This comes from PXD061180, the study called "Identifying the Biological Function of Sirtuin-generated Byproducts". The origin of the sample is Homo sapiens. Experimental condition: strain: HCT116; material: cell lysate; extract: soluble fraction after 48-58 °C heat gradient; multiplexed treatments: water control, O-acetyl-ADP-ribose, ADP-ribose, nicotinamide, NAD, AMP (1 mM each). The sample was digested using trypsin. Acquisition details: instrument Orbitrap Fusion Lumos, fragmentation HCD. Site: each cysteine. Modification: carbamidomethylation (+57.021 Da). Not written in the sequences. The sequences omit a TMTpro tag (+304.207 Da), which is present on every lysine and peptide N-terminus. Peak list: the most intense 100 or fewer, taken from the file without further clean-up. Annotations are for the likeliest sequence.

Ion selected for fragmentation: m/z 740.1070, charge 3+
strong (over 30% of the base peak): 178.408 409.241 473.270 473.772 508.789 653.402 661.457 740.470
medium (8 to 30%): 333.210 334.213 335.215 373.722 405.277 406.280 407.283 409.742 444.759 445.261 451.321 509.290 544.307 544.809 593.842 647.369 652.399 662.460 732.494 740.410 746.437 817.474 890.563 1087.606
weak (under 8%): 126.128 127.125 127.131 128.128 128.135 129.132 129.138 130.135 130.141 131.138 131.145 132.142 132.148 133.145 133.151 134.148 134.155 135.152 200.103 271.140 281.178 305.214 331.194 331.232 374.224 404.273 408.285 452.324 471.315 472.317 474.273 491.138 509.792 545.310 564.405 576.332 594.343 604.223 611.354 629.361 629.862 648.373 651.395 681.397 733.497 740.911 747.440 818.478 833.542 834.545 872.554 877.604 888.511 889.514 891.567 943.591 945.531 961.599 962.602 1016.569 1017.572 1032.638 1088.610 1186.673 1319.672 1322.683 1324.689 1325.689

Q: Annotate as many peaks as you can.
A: 451.321 = y1, 564.405 = y2, 661.457 = y3, 331.232 = y3^2, 732.494 = y4, 833.542 = y5, 890.563 = y6, 961.599 = y7, 1032.638 = y8, 576.332 = b3, 647.369 = b4, 746.437 = b5, 817.474 = b6, 888.511 = b7, 945.531 = b8, 1016.569 = b9, 1087.606 = b10, 1186.673 = b11, 872.554 = y6-H2O, 943.591 = y7-H2O, 629.361 = b4-H2O, 200.103 = internal-AAG, 271.140 = internal-AAGA, 305.214 = cleaved tag, 126.128 = tag reporter, 127.125 = tag reporter, 127.131 = tag reporter, 128.128 = tag reporter, 128.135 = tag reporter, 129.132 = tag reporter, 129.138 = tag reporter, 130.135 = tag reporter, 130.141 = tag reporter, 131.138 = tag reporter, 131.145 = tag reporter, 132.142 = tag reporter, 132.148 = tag reporter, 133.145 = tag reporter, 133.151 = tag reporter, 134.148 = tag reporter, 134.155 = tag reporter, 135.152 = tag reporter, 452.324 = y1 isotope, 648.373 = b4 isotope, 662.460 = y3 isotope, 733.497 = y4 isotope, 747.440 = b5 isotope, 818.478 = b6 isotope, 834.545 = y5 isotope, 889.514 = b7 isotope, 891.567 = y6 isotope, 962.602 = y7 isotope, 1017.572 = b9 isotope, 1088.610 = b10 isotope

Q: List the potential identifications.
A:
* DGVAVAAGAAVAAGTAPLK: 0.99

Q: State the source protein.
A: Nucleus accumbens-associated protein 2 (NACC2, Q96BF6), residues 199 to 217.

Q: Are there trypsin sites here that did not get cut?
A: Zero missed sites.

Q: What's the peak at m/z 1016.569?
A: The ion b9 gives the peak at m/z 1016.569; it corresponds to the first 9 residues (DGVAVAAGA), charge 1+.

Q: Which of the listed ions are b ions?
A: b3, b4, b5, b6, b7, b8, b9, b10 and b11.